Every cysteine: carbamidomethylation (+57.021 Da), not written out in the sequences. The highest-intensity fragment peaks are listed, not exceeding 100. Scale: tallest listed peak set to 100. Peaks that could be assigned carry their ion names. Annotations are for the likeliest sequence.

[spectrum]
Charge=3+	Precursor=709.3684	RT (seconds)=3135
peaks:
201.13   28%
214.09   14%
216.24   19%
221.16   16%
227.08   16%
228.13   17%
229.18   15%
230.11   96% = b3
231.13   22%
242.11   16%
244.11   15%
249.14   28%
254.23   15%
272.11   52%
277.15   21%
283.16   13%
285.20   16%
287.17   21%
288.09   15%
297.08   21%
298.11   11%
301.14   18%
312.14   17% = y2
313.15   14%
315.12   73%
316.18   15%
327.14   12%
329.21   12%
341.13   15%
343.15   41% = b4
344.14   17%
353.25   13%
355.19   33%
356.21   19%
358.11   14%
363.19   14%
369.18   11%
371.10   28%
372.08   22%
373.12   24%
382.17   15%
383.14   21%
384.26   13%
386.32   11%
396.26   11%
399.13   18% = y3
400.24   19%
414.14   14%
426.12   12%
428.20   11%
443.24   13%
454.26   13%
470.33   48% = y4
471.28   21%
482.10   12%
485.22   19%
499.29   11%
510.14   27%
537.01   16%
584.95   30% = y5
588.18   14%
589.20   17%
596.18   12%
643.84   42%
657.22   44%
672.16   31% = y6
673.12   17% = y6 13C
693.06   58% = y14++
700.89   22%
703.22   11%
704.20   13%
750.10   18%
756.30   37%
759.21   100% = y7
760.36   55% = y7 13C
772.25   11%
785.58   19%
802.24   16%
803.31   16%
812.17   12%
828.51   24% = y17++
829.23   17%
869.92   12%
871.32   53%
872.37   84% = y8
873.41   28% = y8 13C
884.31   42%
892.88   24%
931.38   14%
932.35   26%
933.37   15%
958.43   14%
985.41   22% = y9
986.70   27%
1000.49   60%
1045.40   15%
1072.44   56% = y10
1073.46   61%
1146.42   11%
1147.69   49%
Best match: GGDIQSAIVGGVSLLSSDASHR (prob. 0.99)
Elemental formula: C88H148N28O33
Mass error: +3.3 ppm
Matched intensity: 29%
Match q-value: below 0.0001
From protein: Polyketide synthase PksJ (pksJ, P40806)
Position in protein: 4759-4780
Protein's organism: Bacillus subtilis

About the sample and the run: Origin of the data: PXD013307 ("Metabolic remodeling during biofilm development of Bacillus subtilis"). Sample organism: Bacillus subtilis subsp. subtilis NCIB 3610 = ATCC 6051 = DSM 10. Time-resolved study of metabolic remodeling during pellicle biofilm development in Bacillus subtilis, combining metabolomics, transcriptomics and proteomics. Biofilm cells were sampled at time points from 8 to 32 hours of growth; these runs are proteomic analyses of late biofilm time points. Experimental condition: strain: NCIB 3610; material: pellicle biofilm cells; time: 28 h. The digesting enzyme was trypsin. Fragmentation: HCD. Fragment tolerance: 0.5 m/z.